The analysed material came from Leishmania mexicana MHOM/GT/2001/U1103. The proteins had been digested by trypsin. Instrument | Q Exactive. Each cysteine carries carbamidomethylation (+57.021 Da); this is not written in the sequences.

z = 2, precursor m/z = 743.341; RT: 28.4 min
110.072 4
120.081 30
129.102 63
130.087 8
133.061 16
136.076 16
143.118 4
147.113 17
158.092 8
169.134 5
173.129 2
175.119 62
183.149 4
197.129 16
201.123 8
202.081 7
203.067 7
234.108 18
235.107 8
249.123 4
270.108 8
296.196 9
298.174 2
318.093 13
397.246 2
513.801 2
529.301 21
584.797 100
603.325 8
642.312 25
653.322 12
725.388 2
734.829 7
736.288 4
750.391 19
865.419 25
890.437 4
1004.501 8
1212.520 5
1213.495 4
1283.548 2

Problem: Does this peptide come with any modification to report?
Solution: Modifications to report: none.

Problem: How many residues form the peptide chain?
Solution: It contains 12 residues.

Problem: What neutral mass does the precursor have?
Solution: The neutral mass is 1484.667 Da, from (m/z − 1.00728) × 2.

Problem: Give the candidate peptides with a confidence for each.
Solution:
#1 SDDFRDFSNQVR (secure)

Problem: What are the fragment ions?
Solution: 584.80 [y9^2+], 175.12 [y1], 120.08 [immonium F], 865.42 [y7], 642.31 [y10^2+], 750.39 [y6], 318.09 [b3], 603.33 [y5], 158.09 [y1-17], 1004.50 [y8-17], 235.11 [int FS], 202.08 [int SN], 203.07 [b2], 734.83 [parent-17^2+], 736.29 [b6]

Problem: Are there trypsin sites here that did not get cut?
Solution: The chain stayed uncut after R5, which makes 1.